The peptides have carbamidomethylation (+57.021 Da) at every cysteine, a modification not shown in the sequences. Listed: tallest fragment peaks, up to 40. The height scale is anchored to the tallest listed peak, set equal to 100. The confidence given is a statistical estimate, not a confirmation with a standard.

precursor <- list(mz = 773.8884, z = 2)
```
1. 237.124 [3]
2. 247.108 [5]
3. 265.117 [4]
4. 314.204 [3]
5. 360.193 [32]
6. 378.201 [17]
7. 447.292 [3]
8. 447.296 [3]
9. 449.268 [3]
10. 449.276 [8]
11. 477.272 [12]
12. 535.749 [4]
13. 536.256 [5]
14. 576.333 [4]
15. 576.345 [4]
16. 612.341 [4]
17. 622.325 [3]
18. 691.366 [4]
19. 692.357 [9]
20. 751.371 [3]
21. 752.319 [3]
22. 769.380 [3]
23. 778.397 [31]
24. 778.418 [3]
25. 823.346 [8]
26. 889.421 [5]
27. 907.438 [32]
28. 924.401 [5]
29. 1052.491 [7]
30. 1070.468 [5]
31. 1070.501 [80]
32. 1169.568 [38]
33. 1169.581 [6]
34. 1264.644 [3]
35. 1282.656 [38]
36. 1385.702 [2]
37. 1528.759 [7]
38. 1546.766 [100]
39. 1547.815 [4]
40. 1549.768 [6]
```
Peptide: YTLVYESDEKATK (prob. 99%)
Formula: C69H107N15O25 | Monoisotopic mass: 1545.7563 Da | Share of listed intensity explained: 87% | Cleavages seen: 9 of 12 | Source protein: Thiol-activated cytolysin (D1632_04110, A0A3M7LGC3) | Protein positions: 270-282 | Species: Chryseobacterium nematophagum | Termini: one end was not made by the enzyme
Marked peaks: y(4) (447.292); y(5) (576.333); y(6) (691.366); y(7) (778.397); y(8) (907.438); y(9) (1070.501); y(9)^2 (535.749); y(10) (1169.568); y(11) (1282.656); y(12)^2 (692.357); b(2) (265.117); b(3) (378.201); b(4) (477.272); b(6) (769.380); y(8)-H2O (889.421); y(9)-H2O (1052.491); y(11)-H2O (1264.644); b(2)-H2O (247.108); b(3)-H2O (360.193); b(5)-H2O (622.325); b(6)-H2O (751.371); a(2) (237.124); a(4) (449.276); precursor (1546.766)

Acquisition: The biological material was derived from Chryseobacterium nematophagum. Sample conditions: material: culture supernatant (secreted proteins); genotype: wild type; time: overnight culture; extract: TCA precipitation. The sample was digested using trypsin. Instrument of acquisition: timsTOF HT.